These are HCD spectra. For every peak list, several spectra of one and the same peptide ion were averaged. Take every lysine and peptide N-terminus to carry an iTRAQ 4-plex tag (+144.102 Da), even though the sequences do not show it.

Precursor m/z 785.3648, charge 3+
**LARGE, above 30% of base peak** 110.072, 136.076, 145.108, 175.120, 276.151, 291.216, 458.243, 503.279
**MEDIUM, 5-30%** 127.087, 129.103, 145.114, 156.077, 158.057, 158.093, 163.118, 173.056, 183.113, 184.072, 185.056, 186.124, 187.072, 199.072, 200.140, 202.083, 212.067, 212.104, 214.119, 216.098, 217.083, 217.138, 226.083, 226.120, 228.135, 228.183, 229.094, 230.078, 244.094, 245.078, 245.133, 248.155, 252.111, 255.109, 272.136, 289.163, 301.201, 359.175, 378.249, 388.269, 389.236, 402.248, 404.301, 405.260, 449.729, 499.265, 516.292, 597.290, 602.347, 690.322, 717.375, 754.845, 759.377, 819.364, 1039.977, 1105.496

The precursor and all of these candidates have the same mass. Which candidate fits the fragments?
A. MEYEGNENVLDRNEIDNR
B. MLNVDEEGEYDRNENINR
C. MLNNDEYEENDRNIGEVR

Option B.

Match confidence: 99%
Interpreted peaks:
- y1, 175.120
- y2, 289.163
- y3, 402.248
- y4, 516.292
- y6, 759.377
- y7(2+), 458.243
- y9(2+), 597.290
- y11(2+), 690.322
- y12(2+), 754.845
- y13(2+), 819.364
- y17(2+), 1039.977
- b1, 276.151
- b2, 389.236
- b3, 503.279
- b4, 602.347
- b5, 717.375
- y1-NH3, 158.093
- y2-NH3, 272.136
- y4-NH3, 499.265
- y7-NH3(2+), 449.729
- a1, 248.155
- immonium Y, 136.076
- tag ion, 145.108